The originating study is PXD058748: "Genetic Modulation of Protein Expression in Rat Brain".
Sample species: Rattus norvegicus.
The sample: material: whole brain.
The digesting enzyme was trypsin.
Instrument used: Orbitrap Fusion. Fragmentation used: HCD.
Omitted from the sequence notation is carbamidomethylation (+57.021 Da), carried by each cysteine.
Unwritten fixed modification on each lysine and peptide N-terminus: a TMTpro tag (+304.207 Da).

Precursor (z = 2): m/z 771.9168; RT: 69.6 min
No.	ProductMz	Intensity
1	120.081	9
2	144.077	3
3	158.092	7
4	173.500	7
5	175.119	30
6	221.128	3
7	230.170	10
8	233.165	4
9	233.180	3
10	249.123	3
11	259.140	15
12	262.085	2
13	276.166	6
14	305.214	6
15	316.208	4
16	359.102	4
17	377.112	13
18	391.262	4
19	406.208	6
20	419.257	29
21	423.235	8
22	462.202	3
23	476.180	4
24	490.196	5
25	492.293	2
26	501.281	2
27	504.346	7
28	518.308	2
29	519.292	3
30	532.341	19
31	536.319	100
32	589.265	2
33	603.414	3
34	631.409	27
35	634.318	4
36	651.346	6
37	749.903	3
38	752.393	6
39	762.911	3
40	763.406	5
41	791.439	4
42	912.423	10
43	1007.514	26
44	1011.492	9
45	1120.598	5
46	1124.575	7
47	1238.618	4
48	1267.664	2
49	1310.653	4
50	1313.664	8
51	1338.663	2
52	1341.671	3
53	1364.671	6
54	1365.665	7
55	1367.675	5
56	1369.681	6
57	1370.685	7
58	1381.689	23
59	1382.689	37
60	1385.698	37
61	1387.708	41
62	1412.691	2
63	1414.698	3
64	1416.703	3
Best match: NLVCTDLFTR (confidence 0.99)
Mods: only the fixed ones | Monoisotopic mass: 1541.8197 Da | Share of listed intensity explained: 62% | Source protein: Probable ATP-dependent RNA helicase DDX6 (Ddx6, D3ZD73) | Residues: 387-396 | Taxon: Rattus norvegicus | Measured neutral mass: 1541.819 Da | Order not shown by the fragments: none
Peak identities: 175.12 y1, 276.17 y2, 423.24 y3, 536.32 y4, 651.35 y5, 752.39 y6, 912.42 y7, 1011.49 y8, 1124.58 y9, 419.26 b1, 532.34 b2, 631.41 b3, 791.44 b4, 1007.51 b6, 1120.60 b7, 1267.66 b8, 158.09 y1-NH3, 259.14 y2-NH3, 406.21 y3-NH3, 518.31 y4-H2O, 519.29 y4-NH3, 634.32 y5-NH3, 391.26 a1, 504.35 a2, 603.41 a3, 762.91 precursor-H2O²⁺, 763.41 precursor-NH3²⁺, 221.13 FT-CO internal, 249.12 FT internal, 262.09 CT internal, 359.10 CTD-H2O internal, 377.11 CTD internal, 476.18 VCTD internal, 490.20 CTDL internal, 120.08 immonium F, 305.21 cleaved tag